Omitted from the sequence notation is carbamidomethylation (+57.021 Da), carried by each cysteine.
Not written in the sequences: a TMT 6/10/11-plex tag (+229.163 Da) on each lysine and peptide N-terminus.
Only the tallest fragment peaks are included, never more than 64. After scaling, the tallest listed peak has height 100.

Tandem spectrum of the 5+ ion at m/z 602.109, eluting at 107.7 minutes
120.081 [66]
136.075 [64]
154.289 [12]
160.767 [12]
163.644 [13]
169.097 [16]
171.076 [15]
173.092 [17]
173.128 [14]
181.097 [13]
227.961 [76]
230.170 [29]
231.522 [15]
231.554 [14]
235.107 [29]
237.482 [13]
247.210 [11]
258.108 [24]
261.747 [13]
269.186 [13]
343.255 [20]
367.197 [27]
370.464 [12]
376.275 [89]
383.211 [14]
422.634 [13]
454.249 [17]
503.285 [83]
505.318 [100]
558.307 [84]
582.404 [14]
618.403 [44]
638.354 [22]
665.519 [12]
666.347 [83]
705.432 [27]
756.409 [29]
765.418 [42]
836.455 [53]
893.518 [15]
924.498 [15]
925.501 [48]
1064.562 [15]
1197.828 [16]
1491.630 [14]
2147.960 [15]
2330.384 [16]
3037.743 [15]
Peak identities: 505.318 = y(2)+ | 376.275 = y(1)+ | 666.347 = b(3)+ | 503.285 = b(2)+ | 120.081 = Imm-F | 136.075 = Imm-Y | 836.455 = b(5)+ | 618.403 = y(3)+ | 765.418 = b(4)+ | 230.170 = tag ion | 705.432 = y(4)+ | 258.108 = int EQ | 638.354 = a(3)+ | 343.255 = b(1)+ | 173.092 = int AT | 893.518 = y(6)+ | 1064.562 = b(7)+
Proposed peptide: LCYVALDFEQEMATAAASTSLEK
Match confidence: 0.99
Mods: only the fixed ones; Molecular formula: C126[13C]8H214N28[15N]2O43S2; Cleavages seen: 11 of 22; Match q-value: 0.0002; Measured neutral mass: 3005.509 Da; Residues whose order the peaks leave open: L6-D7, F8-A17, S18-T19

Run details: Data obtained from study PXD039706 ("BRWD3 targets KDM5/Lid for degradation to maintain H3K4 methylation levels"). The material is from Drosophila melanogaster. The sample: material: embryos; time: 18-24 h after egg laying; extract: anti-HA immunoprecipitation; mixed conditions: BRWD3-HA IP and Oregon-R control IP, 3 replicates each. The enzyme used for digestion was trypsin. Fragment spectra were generated by HCD and measured on Orbitrap Fusion.